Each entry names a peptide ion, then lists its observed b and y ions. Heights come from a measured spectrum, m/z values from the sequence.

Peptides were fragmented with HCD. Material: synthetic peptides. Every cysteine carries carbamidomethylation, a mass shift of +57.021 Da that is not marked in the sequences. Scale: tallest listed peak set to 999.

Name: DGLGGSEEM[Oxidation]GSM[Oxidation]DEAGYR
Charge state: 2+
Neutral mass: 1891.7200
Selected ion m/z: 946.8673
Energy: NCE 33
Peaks
173.056 <50> b2
175.119 <310> y1
286.140 <150> b3
338.182 <130> y2
343.161 <90> b4
395.204 <639> y3
400.183 <100> b5
466.241 <659> y4
487.215 <70> b6
574.721 <80> y10 2+
595.283 <490> y5
616.257 <50> b7
639.242 <20> y11 2+
710.310 <390> y6
745.300 <80> b8
747.280 <20> y13 2+
775.790 <20> y14 2+
804.301 <150> y15 2+
857.346 <310> y7
860.843 <40> y16 2+
892.335 <50> b9
944.378 <260> y8
1001.399 <999> y9
1148.435 <390> y10
1277.477 <270> y11
1406.520 <80> y12
1493.552 <50> y13
1550.573 <50> y14
1607.595 <50> y15

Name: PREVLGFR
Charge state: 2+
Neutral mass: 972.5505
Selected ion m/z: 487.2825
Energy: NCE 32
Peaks
175.119 <999> y1
254.161 <300> b2
379.209 <140> y3
383.204 <60> b3
438.756 <210> y7 2+
482.272 <130> b4
492.293 <210> y4
591.361 <280> y5
595.356 <250> b5
652.378 <420> b6
720.404 <719> y6
799.446 <370> b7

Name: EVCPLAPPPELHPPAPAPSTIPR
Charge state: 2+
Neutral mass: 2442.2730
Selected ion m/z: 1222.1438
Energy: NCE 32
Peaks
175.119 <11> y1
229.118 <22> b2
272.172 <54> y2
389.149 <217> b3
486.202 <43> b4
552.314 <43> y11 2+
599.286 <76> b5
620.844 <22> y12 2+
670.323 <130> b6
767.376 <22> b7
790.433 <65> y15 2+
838.478 <87> y8
838.960 <185> y16 2+
887.486 <999> y17 2+
909.515 <22> y9
923.005 <87> y18 2+
1006.568 <76> y10
1028.073 <98> y20 2+
1103.621 <771> y11
1108.088 <33> y21 2+
1240.680 <98> y12
1340.667 <54> b12
1353.764 <43> y13
1579.859 <65> y15
1676.912 <130> y16
1773.965 <445> y17
1845.002 <22> y18

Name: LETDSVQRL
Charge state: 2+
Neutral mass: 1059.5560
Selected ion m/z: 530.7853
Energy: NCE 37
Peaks
243.134 <360> b2
288.203 <90> y2
344.182 <20> b3
416.262 <230> y3
515.330 <140> y4
602.362 <779> y5
717.389 <340> y6
818.437 <999> y7
929.469 <140> b8
947.479 <260> y8

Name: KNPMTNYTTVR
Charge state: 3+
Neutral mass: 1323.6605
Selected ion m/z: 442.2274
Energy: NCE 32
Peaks
175.119 <430> y1
188.121 <20> y3 2+
243.145 <120> b2
274.187 <170> y2
320.177 <20> y5 2+
340.198 <60> b3
375.235 <949> y3
471.238 <180> b4
476.283 <999> y4
572.286 <90> b5
639.346 <350> y5
686.329 <130> b6
753.389 <100> y6
849.392 <30> b7
854.437 <20> y7
950.440 <20> b8

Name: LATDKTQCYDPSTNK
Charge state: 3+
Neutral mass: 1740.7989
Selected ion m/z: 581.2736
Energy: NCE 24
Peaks
147.113 <10> y1
185.128 <230> b2
261.156 <10> y2
273.648 <30> y5 2+
286.176 <20> b3
492.708 <20> y8 2+
546.288 <300> y5
598.766 <30> b10 2+
661.315 <70> y6
671.309 <30> y11 2+
728.822 <100> y12 2+
779.346 <999> y13 2+
814.865 <380> y14 2+
824.378 <40> y7
918.435 <20> b8
984.409 <20> y8
1196.525 <10> b10
1213.515 <10> y10

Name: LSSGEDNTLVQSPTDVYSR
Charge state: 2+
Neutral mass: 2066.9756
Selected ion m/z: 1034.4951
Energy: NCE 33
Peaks
175.119 <80> y1
201.123 <30> b2
262.151 <130> y2
425.214 <250> y3
474.219 <40> b5
524.283 <360> y4
589.246 <60> b6
639.310 <70> y5
703.289 <50> b7
740.357 <50> y6
804.337 <110> b8
837.410 <739> y7
917.421 <70> b9
924.442 <999> y8
1016.490 <60> b10
1052.501 <899> y9
1144.548 <10> b11
1151.569 <889> y10
1264.653 <410> y11
1365.701 <140> y12
1479.744 <80> y13
1594.771 <50> y14

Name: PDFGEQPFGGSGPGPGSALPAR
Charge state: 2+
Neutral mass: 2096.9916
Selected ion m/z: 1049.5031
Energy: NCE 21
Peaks
343.209 <999> y3
674.278 <999> b6
1424.728 <999> y16
1755.797 <500> b19

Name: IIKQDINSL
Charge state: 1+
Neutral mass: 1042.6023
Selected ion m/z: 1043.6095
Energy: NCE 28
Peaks
227.175 <60> b2
333.177 <70> y3
355.270 <180> b3
483.329 <599> b4
598.356 <879> b5
689.346 <320> y6
711.440 <989> b6
817.441 <999> y7
825.483 <569> b7
912.515 <450> b8
930.525 <350> y8

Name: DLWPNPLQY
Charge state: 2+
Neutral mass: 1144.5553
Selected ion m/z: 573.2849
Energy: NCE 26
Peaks
182.081 <929> y1
229.118 <310> b2
310.140 <390> y2
415.198 <430> b3
520.277 <470> y4
626.293 <330> b5
723.346 <220> b6
731.372 <999> y6
836.430 <340> b7
917.452 <270> y7
964.489 <230> b8

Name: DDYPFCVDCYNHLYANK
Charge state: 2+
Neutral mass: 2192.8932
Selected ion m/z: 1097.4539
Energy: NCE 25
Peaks
147.113 <43> y1
231.061 <43> b2
261.156 <130> y2
332.193 <195> y3
394.124 <65> b3
491.177 <87> b4
495.256 <217> y4
608.340 <87> y5
638.246 <43> b5
745.399 <65> y6
778.835 <87> y12 2+
798.276 <43> b6
852.369 <22> y13 2+
859.442 <65> y7
897.345 <43> b7
900.895 <999> y14 2+
982.427 <413> y15 2+
1012.372 <22> b8
1022.505 <43> y8
1039.940 <65> y16 2+
1182.536 <109> y9
1297.563 <195> y10
1396.631 <87> y11
1556.662 <109> y12
1586.568 <22> b12
1699.652 <43> b13
1703.730 <43> y13
1800.783 <43> y14
1862.715 <43> b14

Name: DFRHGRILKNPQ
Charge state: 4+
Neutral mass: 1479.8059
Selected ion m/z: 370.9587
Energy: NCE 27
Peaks
147.076 <346> y1
244.129 <577> y2
278.635 <154> b4 2+
354.877 <154> y9 3+
375.221 <307> b9 3+
385.196 <115> b6 2+
406.911 <346> y10 3+
413.235 <884> b10 3+
419.204 <38> b3
445.586 <307> b11 3+
455.934 <461> y11 3+
463.283 <346> y8 2+
498.280 <192> b8 2+
531.812 <154> y9 2+
562.328 <999> b9 2+
619.349 <423> b10 2+

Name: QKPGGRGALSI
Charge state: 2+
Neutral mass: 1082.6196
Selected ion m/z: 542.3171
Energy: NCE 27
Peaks
132.102 <20> y1
219.134 <40> y2
257.161 <20> b2
414.240 <130> y9 2+
468.257 <50> b5
476.770 <20> b10 2+
478.288 <30> y10 2+
730.421 <30> y8
827.473 <999> y9